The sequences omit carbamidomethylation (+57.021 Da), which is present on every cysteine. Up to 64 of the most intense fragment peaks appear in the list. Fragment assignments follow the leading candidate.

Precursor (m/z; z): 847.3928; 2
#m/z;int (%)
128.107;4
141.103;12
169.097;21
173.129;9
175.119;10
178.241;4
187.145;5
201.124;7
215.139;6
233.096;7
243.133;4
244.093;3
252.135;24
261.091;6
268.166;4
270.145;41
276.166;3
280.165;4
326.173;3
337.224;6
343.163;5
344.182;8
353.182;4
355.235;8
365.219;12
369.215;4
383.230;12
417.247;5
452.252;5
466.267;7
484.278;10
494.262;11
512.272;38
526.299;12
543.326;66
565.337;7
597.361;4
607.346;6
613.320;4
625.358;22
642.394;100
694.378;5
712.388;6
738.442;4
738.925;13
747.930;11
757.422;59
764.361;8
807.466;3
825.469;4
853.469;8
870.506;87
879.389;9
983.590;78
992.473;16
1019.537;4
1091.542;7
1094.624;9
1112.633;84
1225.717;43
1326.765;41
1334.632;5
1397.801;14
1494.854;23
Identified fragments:
175.119,y1
233.096,a2
261.091,b2
417.247,y3
764.361,y6
879.389,y7
992.473,y8
1091.542,y9
1334.632,y11
Peptide call: EMVDQVLDTMDLER
P(correct): 90%
Elemental formula: C69H116N18O27S2 | Calculated mass: 1692.7699 Da | Backbone bonds with an ion: 8 of 13 | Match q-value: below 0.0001 | Observed mass: 1692.771 Da
Further peaks fit a co-eluting peptide: VTPATLEIIDVPGLTR (2+), giving b2 201.124, y2 276.166, b4 369.215, y5 543.326, y6 642.394, b7 712.388, y7 757.422, b8 825.469, y8 870.506, y9 983.590, y10 1112.633, y11 1225.717, y12 1326.765, y13 1397.801, y14 1494.854

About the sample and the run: The sample was taken from Moorella thermoacetica ATCC 39073. Conditions of this sample: strain: ATCC 39073. Peptides were produced with trypsin as the protease. Peptides were fragmented with HCD and the spectra were recorded on Orbitrap Fusion Lumos.